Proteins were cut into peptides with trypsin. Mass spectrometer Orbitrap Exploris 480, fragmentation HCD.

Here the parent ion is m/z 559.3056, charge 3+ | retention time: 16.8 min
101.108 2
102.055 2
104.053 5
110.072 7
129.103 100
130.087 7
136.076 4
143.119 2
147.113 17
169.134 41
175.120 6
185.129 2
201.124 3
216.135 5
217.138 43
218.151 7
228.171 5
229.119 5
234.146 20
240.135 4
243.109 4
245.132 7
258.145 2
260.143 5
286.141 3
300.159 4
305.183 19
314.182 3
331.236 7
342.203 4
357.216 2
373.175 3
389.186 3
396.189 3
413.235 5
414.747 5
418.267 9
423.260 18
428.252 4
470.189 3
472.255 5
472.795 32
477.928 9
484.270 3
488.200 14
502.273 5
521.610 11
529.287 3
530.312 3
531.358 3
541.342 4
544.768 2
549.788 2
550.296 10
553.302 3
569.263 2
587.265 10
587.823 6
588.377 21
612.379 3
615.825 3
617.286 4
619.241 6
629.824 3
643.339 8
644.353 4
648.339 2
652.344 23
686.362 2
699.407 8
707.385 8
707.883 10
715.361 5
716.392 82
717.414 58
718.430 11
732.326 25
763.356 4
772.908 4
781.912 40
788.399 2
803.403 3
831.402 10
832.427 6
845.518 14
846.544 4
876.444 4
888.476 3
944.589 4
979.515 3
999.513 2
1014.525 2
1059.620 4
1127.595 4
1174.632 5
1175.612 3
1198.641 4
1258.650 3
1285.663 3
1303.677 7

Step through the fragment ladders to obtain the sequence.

A precursor at m/z 559.3056 with charge 3+ means a neutral mass of 1674.895 Da.

The y series goes from the C-terminus, and its starting value is water plus a proton (19.018):
y1 147.113: +128.095 = K
y2 234.146: +87.033 = S
y3 305.183: +71.037 = A
y4 418.267: +113.084 = L/I
y5 531.358: +113.091 = L/I
y6 588.377: +57.019 = G
y7 717.414: +129.037 = E
y8 845.518: +128.104 = K
y9 944.589: +99.071 = V
y10 1059.620: +115.031 = D
y11 1174.632: +115.012 = D
y12 1303.677: +129.045 = E
Delta (MH+ - last y): 372.23 = a stretch that the mass alone does not identify

The b series is read from the N-terminus and starts from a proton (1.007):
b2 245.132: +244.125 = a gap consistent with F + P, or L/I + M
b4 502.273: +257.141 = a gap consistent with E + K, or R + T
b6 732.326: +230.053 = tentatively D + D
b7 831.402: +99.076 = V
b 1258.650: +427.248 = a stretch that the mass alone does not identify

Joining the ladders at b 245.132 and y 1303.677: 128.10 = K

From these steps alone: <gap 244.125>KEDDVKEGLLASK. I and L are not distinguished.

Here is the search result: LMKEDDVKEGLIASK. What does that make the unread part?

244.125: LM, 244.125 by calculation
Total: 1674.886 Da calculated, 1674.895 Da from the precursor.

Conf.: near certain
Explained peaks: 147.113 = y1, 234.146 = y2, 305.183 = y3, 418.267 = y4, 531.358 = y5, 588.377 = y6, 717.414 = y7, 845.518 = y8, 423.260 = y8++, 944.589 = y9, 472.795 = y9++, 1059.620 = y10, 530.312 = y10++, 1174.632 = y11, 587.823 = y11++, 1303.677 = y12, 652.344 = y12++, 716.392 = y13++, 477.928 = y13+++, 781.912 = y14++, 521.610 = y14+++, 245.132 = b2, 502.273 = b4, 732.326 = b6, 831.402 = b7, 544.768 = b9++, 1258.650 = b11, 629.824 = b11++, 686.362 = b12++, 129.103 = y1-H2O, 130.087 = y1-NH3, 216.135 = y2-H2O, 201.124 = y4-NH3++, 699.407 = y7-H2O, 414.747 = y8-NH3++, 1285.663 = y12-H2O, 643.339 = y12-H2O++, 707.385 = y13-H2O++, 707.883 = y13-NH3++, 772.908 = y14-H2O++, 217.138 = a2, 803.403 = a7, 553.302 = precursor-H2O+++, 185.129 = internal IA, 228.171 = internal VK, 240.135 = internal KE-H2O, 258.145 = internal KE, 260.143 = internal MK, 300.159 = internal EGL, 357.216 = internal VKE, 373.175 = internal KED, 389.186 = internal MKE, 428.252 = internal KEGL, 488.200 = internal KEDD, 101.108 = immonium K, 102.055 = immonium E, 104.053 = immonium M